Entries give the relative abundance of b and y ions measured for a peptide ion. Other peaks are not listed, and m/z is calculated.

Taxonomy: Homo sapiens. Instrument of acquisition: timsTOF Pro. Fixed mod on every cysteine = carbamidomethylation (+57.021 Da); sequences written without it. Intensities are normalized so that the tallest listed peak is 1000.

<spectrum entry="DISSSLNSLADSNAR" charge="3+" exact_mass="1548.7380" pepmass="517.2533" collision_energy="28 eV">
<Mz>229.118 316.150 360.199 373.693 417.209 447.231 490.214 562.258 603.298 633.295 717.341 746.379 804.373 833.411 947.454 1060.538</Mz>
<abundance>266 207 230 336 383 520 219 1000 188 555 254 594 480 328 258 254</abundance>
<ion>"b2" "b3" "y3" "y7^2+" "y8^2+" "y4" "b5" "y5" "b6" "y6" "b7" "y7" "b8" "y8" "y9" "y10"</ion>
</spectrum>

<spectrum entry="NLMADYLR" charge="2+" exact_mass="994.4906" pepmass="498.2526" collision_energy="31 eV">
<Mz>228.134 288.203 451.266 566.293 637.330 768.371 881.455</Mz>
<abundance>138 667 535 635 1000 918 453</abundance>
<ion>"b2" "y2" "y3" "y4" "y5" "y6" "y7"</ion>
</spectrum>

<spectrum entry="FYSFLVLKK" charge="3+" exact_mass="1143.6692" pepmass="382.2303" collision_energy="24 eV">
<Mz>275.208 311.139 374.260 388.292 398.171 487.360 600.444 747.513 834.545</Mz>
<abundance>811 633 722 645 1000 844 733 233 433</abundance>
<ion>"y2" "b2" "y6^2+" "y3" "b3" "y4" "y5" "y6" "y7"</ion>
</spectrum>

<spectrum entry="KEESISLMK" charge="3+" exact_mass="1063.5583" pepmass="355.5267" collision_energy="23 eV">
<Mz>278.153 387.187 474.219 478.269 587.304</Mz>
<abundance>956 1000 755 900 944</abundance>
<ion>"y2" "b3" "b4" "y4" "b5"</ion>
</spectrum>

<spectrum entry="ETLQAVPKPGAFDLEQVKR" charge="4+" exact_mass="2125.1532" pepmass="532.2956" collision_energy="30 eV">
<Mz>444.251 517.785 530.341 543.277 581.814 630.341 659.383 742.915 772.468 792.449 887.495 912.481 1034.563</Mz>
<abundance>611 458 479 458 132 1000 264 403 833 667 597 278 69</abundance>
<ion>"y7^2+" "y8^2+" "y4" "b5" "y10^2+" "y11^2+" "y5" "y13^2+" "y6" "y14^2+" "y7" "b17^2+" "y8"</ion>
</spectrum>

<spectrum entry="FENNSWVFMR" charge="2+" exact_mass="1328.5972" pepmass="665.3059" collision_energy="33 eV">
<Mz>277.118 306.159 391.161 453.228 505.204 552.296 592.236 738.376 778.315 825.408 939.451 1053.493 1182.536</Mz>
<abundance>328 351 218 385 290 871 158 339 284 1000 299 201 92</abundance>
<ion>"b2" "y2" "b3" "y3" "b4" "y4" "b5" "y5" "b6" "y6" "y7" "y8" "y9"</ion>
</spectrum>

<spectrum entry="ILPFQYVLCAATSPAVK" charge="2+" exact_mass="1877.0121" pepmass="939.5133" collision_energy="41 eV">
<Mz>227.175 324.228 414.271 501.303 599.355 602.351 673.388 744.425 861.487 904.456 1017.540 1116.608 1279.672 1407.730</Mz>
<abundance>540 489 309 1000 741 525 806 446 345 353 446 403 252 273</abundance>
<ion>"b2" "b3" "y4" "y5" "b5" "y6" "y7" "y8" "b7" "y9" "y10" "y11" "y12" "y13"</ion>
</spectrum>